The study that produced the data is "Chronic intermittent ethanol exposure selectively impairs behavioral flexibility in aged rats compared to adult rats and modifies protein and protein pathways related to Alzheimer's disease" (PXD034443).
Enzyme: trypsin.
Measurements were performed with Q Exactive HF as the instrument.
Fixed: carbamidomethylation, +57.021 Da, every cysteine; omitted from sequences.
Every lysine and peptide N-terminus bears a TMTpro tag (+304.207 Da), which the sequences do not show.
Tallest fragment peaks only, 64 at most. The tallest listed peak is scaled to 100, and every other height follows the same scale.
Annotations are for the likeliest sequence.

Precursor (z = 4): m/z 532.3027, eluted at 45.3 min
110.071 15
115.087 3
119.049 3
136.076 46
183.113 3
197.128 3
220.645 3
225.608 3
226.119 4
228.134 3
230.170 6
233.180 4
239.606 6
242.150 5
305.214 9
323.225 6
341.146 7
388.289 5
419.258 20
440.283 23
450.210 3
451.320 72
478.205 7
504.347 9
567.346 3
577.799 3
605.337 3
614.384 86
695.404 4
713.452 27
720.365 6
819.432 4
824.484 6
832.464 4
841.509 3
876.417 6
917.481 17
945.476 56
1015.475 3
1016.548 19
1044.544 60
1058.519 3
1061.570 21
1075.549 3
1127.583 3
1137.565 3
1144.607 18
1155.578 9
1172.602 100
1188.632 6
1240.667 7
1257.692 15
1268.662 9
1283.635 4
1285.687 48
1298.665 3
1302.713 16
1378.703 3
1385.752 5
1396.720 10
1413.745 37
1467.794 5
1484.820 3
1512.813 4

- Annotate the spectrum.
  y1 +K (451.32), y2 +Y (614.38), y3 +V (713.45), y4 +Q (841.51), b5 (945.48), b6 +V (1044.54), b7 +Q (1172.60), b8 +L (1285.69), b9 +Q (1413.75), b10 +V (1512.81), y4-NH3 (824.48), b7-NH3 (1155.58), b7-H2O^2 (577.80), b8-NH3 (1268.66), b9-NH3 (1396.72), a5 (917.48), a6 (1016.55), a7 (1144.61), a8 (1257.69), a9 (1385.75), a10 (1484.82), internal-VQ (228.13), internal-QL (242.15), imm H (110.07), imm Y (136.08), intact tag (305.21)

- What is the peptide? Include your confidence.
  PQDHYVQLQVYK (prob. 99%)

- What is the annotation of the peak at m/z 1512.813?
  m/z 1512.813 is labelled b10, which refers to the first 10 residues (PQDHYVQLQV), charge 1+.

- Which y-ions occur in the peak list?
  y1, y2, y3 and y4.

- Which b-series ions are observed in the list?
  b5, b6, b7, b8, b9 and b10.

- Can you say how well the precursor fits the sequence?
  The error is 0.0 ppm relative to the theoretical m/z of 532.3027.